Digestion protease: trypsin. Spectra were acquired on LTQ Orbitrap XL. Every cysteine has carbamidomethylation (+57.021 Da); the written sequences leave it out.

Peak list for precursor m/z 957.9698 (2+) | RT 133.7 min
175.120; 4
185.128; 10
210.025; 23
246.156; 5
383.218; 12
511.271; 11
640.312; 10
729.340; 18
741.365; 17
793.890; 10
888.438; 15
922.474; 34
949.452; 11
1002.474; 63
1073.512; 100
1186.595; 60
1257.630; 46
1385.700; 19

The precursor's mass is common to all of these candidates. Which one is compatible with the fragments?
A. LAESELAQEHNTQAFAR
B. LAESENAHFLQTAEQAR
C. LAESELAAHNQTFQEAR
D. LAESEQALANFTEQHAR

The answer is D. Matches among the b and y ions: 5 for A, 4 for B, 5 for C and 14 for D.

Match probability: 99%
Fragment ions: y1 175.120, b2 185.128, y2 246.156, y3 383.218, y4 511.271, y5 640.312, b7 729.340, y6 741.365, y7 888.438, prec-NH3++ 949.452, y8 1002.474, y9 1073.512, y10 1186.595, y11 1257.630, y12 1385.700